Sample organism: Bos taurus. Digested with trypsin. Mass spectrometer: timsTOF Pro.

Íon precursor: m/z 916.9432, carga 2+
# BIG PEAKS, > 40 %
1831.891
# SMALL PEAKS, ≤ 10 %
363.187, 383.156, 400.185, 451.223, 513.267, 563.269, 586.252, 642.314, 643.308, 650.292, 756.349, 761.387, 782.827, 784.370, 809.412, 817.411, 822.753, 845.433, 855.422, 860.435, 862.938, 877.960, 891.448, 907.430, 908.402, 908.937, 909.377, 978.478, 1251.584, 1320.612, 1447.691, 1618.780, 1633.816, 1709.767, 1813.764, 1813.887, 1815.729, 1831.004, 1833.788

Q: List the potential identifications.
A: {"AQAELENVSGALSEAESK": "99%"}

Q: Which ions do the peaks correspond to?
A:
ion	m/z
y3	363.187
b4-NH3	383.156
b4	400.185
b5	513.267
y5	563.269
b6	642.314
y6	650.292
b7	756.349
y16(2+)	817.411
b8	855.422
y9	891.448
y10	978.478
y13	1320.612
y16	1633.816

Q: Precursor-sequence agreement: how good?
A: Calculated m/z 916.9473 implies an error of -4.4 ppm.

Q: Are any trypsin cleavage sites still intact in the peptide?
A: The peptide contains none.